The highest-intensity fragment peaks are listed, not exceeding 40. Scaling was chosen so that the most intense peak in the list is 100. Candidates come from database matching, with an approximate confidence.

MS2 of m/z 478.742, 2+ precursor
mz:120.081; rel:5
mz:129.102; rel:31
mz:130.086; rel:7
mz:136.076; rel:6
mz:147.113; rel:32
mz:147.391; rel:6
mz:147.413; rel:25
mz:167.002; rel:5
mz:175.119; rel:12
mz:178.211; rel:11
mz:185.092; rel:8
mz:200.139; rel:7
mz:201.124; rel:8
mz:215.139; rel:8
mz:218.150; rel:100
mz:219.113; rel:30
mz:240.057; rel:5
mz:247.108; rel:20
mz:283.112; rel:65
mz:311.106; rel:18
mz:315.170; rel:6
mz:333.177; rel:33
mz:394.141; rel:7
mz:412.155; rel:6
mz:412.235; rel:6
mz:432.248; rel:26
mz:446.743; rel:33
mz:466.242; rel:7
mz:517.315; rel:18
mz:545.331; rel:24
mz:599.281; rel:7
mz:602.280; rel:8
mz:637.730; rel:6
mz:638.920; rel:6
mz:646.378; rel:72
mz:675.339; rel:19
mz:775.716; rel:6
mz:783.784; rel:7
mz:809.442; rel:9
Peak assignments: y1-H2O 129.102; y1-NH3 130.086; imm Y 136.076; y1 147.113; y2-H2O 200.139; y2-NH3 201.124; internal TL 215.139; y2 218.150; b2-CH4SO 247.108; a2 283.112; b2 311.106; y3-H2O 315.170; y3 333.177; b3-H2O 394.141; b3 412.155; y4 432.248; p-CH4SO++ 446.743; y5 545.331; y6 646.378; b6-CH4SO 675.339; y7 809.442
Leading candidate: M[Oxidation]YTLVDAK
Chance of being right: 99%
Mods: oxidation on M1; Matched intensity: 75%; Cleavages seen: 7 of 7; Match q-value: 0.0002; Source protein: Uncharacterized protein LOC113495034 (LOC113495034, A0A7E5VMI8); Location: 346-353; Organism: Trichoplusia ni; Measured neutral mass: 955.469 Da

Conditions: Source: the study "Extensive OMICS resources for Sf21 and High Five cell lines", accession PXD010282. The study's record names Spodoptera frugiperda and Trichoplusia ni. Digestion was done with trypsin. Peaks come from MaxQuant's processed lists, in which most multiply charged fragments are given as 1+.